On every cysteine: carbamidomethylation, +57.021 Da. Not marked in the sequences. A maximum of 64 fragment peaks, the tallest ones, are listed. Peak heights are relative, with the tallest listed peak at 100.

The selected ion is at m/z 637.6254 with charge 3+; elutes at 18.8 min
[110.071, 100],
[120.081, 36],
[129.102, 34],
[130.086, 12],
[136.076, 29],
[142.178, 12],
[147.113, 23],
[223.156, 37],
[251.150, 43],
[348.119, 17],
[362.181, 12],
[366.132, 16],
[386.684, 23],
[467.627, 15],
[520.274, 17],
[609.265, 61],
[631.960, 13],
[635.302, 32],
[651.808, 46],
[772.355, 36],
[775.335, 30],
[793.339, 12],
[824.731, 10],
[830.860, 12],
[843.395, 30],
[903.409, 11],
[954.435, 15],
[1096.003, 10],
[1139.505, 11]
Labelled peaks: [(147.113, "y1"), (520.274, "y5"), (635.302, "y6"), (772.355, "y7"), (386.684, "y7^2"), (843.395, "y8"), (651.808, "y12^2"), (830.860, "y15^2"), (251.150, "b2"), (609.265, "b5"), (793.339, "b7"), (1139.505, "b10"), (129.102, "y1-H2O"), (130.086, "y1-NH3"), (954.435, "y9-NH3"), (362.181, "b3-H2O"), (775.335, "b7-H2O"), (223.156, "a2"), (631.960, "parent-NH3^3"), (110.071, "Imm-H"), (120.081, "Imm-F")]
Suggested sequence: HLENDPSFQAHDTSGQK
ID confidence: firm
Runners-up: nothing close
Theoretical neutral mass: 1909.8555 Da
Error: -0.6 ppm
Share of listed intensity explained: 84%
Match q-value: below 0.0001
Protein match: E3 SUMO-protein ligase RanBP2 (Ranbp2, Q9ERU9)
Position in protein: 1752-1768
Species: Mus musculus
Observed mass: 1909.854 Da

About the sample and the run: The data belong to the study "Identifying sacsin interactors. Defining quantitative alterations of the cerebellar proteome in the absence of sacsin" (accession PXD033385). Species in the dataset: Homo sapiens and Mus musculus. The sample: strain: C57BL/6; material: cerebellum; genotype: Sacs knockout; extract: whole tissue lysate (8 M urea); method: Orbitrap Exploris 480. Digested with trypsin. The technique used to fragment the peptides was HCD.